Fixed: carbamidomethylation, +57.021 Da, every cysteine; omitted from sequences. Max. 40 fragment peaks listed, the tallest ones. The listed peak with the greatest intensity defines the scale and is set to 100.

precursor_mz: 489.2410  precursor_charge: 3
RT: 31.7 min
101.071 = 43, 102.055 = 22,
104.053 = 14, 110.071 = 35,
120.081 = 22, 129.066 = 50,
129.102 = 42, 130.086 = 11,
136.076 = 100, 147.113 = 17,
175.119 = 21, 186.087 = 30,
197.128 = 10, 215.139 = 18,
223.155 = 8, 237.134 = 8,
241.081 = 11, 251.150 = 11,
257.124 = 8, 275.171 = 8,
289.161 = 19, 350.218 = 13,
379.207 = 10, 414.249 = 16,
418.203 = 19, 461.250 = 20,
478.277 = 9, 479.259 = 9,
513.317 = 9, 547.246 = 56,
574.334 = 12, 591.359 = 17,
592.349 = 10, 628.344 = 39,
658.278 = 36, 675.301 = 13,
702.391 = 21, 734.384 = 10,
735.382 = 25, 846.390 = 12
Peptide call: KWVVDYQEENR (confident, 99%)
Modified residues: none
Monoisotopic mass: 1464.6997 Da
Mass error: +1.0 ppm
Matched intensity: 46%
From protein: Adenylyl cyclase-associated protein (LOC116292297, A0A6P8HGA7)
Protein positions: 316-326
Peak assignments: 101.071 = Imm-Q, 102.055 = Imm-E, 136.076 = Imm-Y, 175.119 = y1, 289.161 = y2, 414.249 = b3, 418.203 = y3, 513.317 = b4, 547.246 = y4, 628.344 = b5, 658.278 = y5-NH3, 675.301 = y5

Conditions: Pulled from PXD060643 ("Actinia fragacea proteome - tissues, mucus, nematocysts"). Sample from Actinia fragacea. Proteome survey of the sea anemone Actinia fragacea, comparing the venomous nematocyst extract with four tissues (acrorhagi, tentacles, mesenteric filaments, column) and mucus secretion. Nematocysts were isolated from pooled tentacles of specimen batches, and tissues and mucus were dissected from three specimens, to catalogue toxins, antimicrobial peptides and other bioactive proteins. Sample details: material: nematocysts; extract: SDT buffer protein extract, trypsin digest. Protease for the digest: trypsin. What were the spectra measured on? Q Exactive HF.